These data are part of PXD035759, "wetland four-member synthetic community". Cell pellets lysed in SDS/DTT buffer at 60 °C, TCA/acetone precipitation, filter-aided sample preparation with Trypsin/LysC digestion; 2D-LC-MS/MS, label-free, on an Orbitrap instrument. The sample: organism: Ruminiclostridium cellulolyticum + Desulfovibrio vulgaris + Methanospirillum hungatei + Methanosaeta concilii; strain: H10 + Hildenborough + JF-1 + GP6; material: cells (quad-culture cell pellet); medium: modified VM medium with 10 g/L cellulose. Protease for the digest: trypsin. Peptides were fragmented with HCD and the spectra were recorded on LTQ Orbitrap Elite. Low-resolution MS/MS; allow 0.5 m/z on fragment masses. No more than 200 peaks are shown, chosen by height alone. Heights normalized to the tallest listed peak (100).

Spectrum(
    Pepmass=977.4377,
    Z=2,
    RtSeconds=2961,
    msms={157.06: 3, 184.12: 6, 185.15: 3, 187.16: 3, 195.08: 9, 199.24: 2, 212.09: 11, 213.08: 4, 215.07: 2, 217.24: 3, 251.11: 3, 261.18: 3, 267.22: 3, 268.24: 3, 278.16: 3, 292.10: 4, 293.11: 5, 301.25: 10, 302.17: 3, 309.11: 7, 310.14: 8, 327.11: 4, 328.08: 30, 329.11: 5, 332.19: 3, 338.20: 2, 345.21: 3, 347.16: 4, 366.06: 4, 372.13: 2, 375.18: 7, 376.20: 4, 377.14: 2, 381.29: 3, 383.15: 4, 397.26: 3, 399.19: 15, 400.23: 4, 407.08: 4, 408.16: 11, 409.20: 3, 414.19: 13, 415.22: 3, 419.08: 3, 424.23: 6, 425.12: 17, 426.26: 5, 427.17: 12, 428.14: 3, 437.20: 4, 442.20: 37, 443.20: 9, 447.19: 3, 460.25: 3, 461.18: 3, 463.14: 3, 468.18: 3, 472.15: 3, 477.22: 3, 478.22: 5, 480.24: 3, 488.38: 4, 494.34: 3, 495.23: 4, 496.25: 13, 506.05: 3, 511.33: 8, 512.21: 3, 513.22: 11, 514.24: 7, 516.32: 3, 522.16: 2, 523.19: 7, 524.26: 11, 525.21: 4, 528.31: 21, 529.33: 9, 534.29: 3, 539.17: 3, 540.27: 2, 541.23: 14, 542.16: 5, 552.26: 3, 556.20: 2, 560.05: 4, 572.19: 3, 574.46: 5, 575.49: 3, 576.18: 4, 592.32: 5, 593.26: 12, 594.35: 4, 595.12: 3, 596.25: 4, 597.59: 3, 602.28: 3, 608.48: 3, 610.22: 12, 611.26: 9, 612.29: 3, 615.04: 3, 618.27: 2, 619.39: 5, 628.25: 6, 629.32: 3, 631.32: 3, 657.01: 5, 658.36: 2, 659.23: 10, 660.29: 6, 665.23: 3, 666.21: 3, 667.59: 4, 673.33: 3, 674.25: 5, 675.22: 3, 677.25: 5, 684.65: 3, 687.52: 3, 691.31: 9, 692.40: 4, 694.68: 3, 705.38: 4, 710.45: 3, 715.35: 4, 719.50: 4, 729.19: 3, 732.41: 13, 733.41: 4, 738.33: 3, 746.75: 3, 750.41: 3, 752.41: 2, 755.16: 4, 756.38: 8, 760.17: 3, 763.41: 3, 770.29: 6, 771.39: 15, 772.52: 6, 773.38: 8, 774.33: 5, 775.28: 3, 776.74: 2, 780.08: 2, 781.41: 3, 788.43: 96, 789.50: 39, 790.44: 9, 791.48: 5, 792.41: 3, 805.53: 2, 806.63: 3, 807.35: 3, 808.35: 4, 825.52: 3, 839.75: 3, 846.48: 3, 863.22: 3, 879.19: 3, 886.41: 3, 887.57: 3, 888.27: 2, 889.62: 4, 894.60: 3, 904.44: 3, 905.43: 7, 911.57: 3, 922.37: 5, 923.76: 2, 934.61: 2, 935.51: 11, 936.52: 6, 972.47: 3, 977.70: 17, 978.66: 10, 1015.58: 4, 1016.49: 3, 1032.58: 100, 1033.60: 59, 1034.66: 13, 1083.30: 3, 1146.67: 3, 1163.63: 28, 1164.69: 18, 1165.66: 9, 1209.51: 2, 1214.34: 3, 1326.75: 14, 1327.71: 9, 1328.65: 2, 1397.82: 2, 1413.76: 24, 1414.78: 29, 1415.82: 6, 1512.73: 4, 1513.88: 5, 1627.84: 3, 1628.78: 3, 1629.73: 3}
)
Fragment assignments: y3 +D(-h2o)GK at 301.25; y5 +NI at 528.31; y6 +Y at 691.31; y7 +P at 788.43; y8 +F at 935.51; y9 +P at 1032.58; y10 +M at 1163.63; y11 +Y at 1326.75; y12 +S at 1413.76; y14 +DV at 1627.84; b2 +NP at 212.09; b3 +D at 327.11; b4 +D at 442.20; b5 +V at 541.23; b6 +S at 628.25; b8 +YM at 922.37; y2-17 at 187.16; y4-17 at 397.26; y5-17 at 511.33; y6-18 at 673.33; y7-17 at 771.39; b2-17 at 195.08; b3-18 at 309.11; b3-17 at 310.14; b4-18 at 424.23; b4-17 at 425.12; b5-17 at 524.26; b6-18 at 610.22; b7-18 at 773.38; a2 at 184.12; a5 at 513.22; y4 or a4 at 414.19; b4-17 13C at 426.26; b4 13C at 443.20; y5-17 13C at 512.21; b5-17 13C at 525.21; y5 13C at 529.33; b5 13C at 542.16; b6 13C at 629.32; y6 13C at 692.40; y7-17 13C at 772.52; y7 13C at 789.50; y8 13C at 936.52; y9 13C at 1033.60; y10 13C at 1164.69; y11 13C at 1327.71; y14 13C at 1628.78
Likeliest peptide: NPDDVSYMPFPYNID(-h2o)GK - 0.85 or another sequence or form - 0.15
Modified residues: dehydration on D15 | Molecular formula: C89H124N20O28S | Bond coverage: 12 of 16 | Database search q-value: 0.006 | Protein match: Extracellular solute-binding protein family 1 (Ccel_2997, B8I8V9) | Location: 305-321 | Taxon: Ruminiclostridium cellulolyticum | Measured neutral mass: 1952.861 Da | Order taken from the database: N1-P2, N13-I14, D15-K17